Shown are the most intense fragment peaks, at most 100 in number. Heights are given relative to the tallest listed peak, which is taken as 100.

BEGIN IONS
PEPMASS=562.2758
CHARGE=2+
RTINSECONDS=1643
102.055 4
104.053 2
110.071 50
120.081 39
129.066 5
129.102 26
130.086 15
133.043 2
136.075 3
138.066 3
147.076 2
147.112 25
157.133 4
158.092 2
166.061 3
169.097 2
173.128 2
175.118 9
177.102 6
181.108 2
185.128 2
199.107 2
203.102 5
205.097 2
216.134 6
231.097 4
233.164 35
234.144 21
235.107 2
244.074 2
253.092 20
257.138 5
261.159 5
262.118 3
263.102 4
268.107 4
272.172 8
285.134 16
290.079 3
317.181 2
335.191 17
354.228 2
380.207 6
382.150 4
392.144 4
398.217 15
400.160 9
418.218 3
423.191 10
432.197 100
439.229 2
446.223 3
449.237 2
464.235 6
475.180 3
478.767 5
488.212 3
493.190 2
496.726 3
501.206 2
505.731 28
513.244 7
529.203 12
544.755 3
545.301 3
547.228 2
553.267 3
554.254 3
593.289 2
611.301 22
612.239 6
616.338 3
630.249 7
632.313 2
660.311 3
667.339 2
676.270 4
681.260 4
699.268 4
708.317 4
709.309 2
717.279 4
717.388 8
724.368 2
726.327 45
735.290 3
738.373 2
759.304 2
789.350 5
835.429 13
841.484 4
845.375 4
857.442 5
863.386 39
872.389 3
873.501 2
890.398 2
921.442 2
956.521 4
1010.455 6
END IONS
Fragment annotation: 432.20: y7^2+, 110.07: H immonium, 726.33: y6, 863.39: y7, 120.08: F immonium, 233.16: a2, 505.73: y8^2+, 129.10: y1-H2O, 147.11: y1, 611.30: y5, 234.14: y2, 253.09: int(HD), 335.19: y3, 285.13: int(FH), 398.22: b3, 130.09: y1-NH3, 529.20: int(HDFE), 423.19: y7-H2O^2+, 400.16: int(FHD), 513.24: b4, 1010.46: y8, 216.13: y2-H2O, 380.21: b3-H2O, 464.24: y4, 789.35: b6, 257.14: int(FH-CO), 261.16: b2, 203.10: int(ET-CO), 845.38: y7-H2O, 708.32: y6-H2O, 231.10: int(ET), 102.06: E immonium, 263.10: int(DF), 392.14: int(DFE), 660.31: b5, 496.73: y8-H2O^2+, 446.22: y4-H2O, 872.39: b7-H2O, 553.27: precursor-H2O^2+, 890.40: b7, 235.11: int(DF-CO), 547.23: int(FHDF), 493.19: int(DFET), 593.29: y5-H2O, 317.18: y3-H2O, 632.31: a5
Top hit: LFHDFETSK
Estimated probability: 99%
Mods: none
Precursor error: +2.2 ppm
Bond coverage: 8 of 8
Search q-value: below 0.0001
Protein: Major antigen-like (LOC116302485, A0A6P8ILG1)
Neutral mass: 1122.537 Da
Order not fixed by the main ion series: none

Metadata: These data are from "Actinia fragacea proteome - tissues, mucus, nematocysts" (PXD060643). Species sampled: Actinia fragacea. The sample: material: nematocysts; extract: SDT buffer protein extract, trypsin digest. Peptides were produced with trypsin as the protease. Tandem mass spectra were obtained on Q Exactive HF.